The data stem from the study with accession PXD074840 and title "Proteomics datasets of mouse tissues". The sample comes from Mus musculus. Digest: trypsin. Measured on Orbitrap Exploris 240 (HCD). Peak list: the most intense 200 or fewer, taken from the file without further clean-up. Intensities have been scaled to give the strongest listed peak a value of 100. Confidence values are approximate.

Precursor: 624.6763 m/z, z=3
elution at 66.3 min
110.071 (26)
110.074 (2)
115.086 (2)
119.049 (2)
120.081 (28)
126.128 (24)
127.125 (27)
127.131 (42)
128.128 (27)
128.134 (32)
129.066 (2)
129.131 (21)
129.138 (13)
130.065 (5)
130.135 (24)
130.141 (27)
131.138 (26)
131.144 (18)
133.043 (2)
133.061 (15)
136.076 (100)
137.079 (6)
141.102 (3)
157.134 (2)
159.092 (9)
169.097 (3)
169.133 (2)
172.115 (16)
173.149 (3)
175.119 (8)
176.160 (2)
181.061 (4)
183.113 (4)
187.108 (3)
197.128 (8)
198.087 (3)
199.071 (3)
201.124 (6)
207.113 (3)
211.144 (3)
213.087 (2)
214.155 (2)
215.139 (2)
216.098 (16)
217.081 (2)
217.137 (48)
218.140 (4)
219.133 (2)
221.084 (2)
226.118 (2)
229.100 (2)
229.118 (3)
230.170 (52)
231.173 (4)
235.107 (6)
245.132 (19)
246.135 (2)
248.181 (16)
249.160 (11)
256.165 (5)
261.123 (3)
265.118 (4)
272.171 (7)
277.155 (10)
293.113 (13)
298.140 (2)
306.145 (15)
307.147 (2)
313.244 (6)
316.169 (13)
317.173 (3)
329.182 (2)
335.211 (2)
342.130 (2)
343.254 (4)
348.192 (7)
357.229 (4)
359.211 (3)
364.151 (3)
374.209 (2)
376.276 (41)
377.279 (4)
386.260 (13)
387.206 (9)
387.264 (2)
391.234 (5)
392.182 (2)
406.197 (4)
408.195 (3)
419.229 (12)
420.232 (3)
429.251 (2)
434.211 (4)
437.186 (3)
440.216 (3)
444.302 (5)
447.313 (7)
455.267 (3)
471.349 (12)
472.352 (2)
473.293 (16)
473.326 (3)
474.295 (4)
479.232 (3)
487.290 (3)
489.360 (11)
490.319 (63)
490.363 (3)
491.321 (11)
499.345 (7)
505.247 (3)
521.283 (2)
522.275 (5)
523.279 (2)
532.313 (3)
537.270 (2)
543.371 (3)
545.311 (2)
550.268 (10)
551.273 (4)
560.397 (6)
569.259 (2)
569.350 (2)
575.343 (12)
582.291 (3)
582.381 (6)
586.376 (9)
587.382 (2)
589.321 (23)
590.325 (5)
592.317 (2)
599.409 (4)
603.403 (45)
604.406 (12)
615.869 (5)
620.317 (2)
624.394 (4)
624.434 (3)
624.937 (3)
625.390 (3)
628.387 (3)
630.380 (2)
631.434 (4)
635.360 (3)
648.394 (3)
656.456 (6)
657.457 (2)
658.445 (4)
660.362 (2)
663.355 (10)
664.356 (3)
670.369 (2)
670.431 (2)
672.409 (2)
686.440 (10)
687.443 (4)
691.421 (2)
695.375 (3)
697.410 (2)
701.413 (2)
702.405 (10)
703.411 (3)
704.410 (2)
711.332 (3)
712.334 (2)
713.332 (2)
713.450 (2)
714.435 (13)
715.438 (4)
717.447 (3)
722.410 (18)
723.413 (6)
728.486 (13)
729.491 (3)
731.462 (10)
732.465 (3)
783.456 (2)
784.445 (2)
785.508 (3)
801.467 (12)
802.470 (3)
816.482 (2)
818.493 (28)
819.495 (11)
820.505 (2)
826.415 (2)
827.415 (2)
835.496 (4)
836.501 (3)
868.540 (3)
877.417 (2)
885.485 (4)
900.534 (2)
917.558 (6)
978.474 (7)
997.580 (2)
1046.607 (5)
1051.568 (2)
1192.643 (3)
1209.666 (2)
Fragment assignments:
126.128	tag reporter
127.125	tag reporter
127.131	tag reporter
128.128	tag reporter
128.134	tag reporter
129.131	tag reporter
129.138	tag reporter
130.135	tag reporter
130.141	tag reporter
131.138	tag reporter
131.144	tag reporter
133.061	y1
136.076	immonium Y
137.079	immonium Y iso1
169.097	int(VS-H2O)
187.108	int(VS)
198.087	int(SQ-H2O)
201.124	int(EV-CO)
207.113	int(AY-CO)
216.098	int(SQ)
217.137	a2
218.140	a2 iso1
229.118	int(EV)
230.170	intact tag
231.173	intact tag iso1
235.107	int(AY)
245.132	b2
246.135	b2 iso1
249.160	int(YL-CO)
256.165	int(LAA)
265.118	int(YE-CO)
277.155	int(YL)
293.113	int(YE)
306.145	int(AAY)
307.147	int(AAY) iso1
316.169	b3
317.173	b3 iso1
329.182	int(SQL)
348.192	int(AYL)
359.211	a4
387.206	b4
392.182	int(YEV)
406.197	int(LYE)
419.229	int(LAAY)
420.232	int(LAAY) iso1
440.216	int(YLY)
471.349	int(LK[+229.1629])
472.352	int(LK[+229.1629]) iso1
473.293	y2-NH3
474.295	y2-NH3 iso1
490.319	y2
491.321	y2 iso1
522.275	a5
523.279	a5 iso1
550.268	b5
551.273	b5 iso1
569.259	int(YLYE)
586.376	y3-NH3
587.382	y3-NH3 iso1
599.409	int(QLK[+229.1629])
603.403	y3
604.406	y3 iso1
635.360	a6
663.355	b6
664.356	b6 iso1
686.440	int(SQLK[+229.1629])
687.443	int(SQLK[+229.1629]) iso1
713.450	y4-H2O
714.435	y4-NH3
715.438	y4-NH3 iso1
731.462	y4
732.465	y4 iso1
801.467	y5-NH3
802.470	y5-NH3 iso1
818.493	y5
819.495	y5 iso1
820.505	y5 iso2
826.415	b7
827.415	b7 iso1
900.534	y6-NH3
917.558	y6
1046.607	y7
1192.643	y8-NH3
1209.666	y8
ID: MLAAYLYEVSQLK[+229.1629]N [0.99]
PTMs: a TMT 6/10/11-plex tag on K13
Theoretical neutral mass: 1871.0066 Da
Precursor error: +0.3 ppm
Intensity explained: 65%
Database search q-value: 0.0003
From protein: Cytosolic non-specific dipeptidase (Cndp2, Q9D1A2)
Protein positions: 462-475
Observed mass: 1871.007 Da
Order not shown by the fragments: M1-L2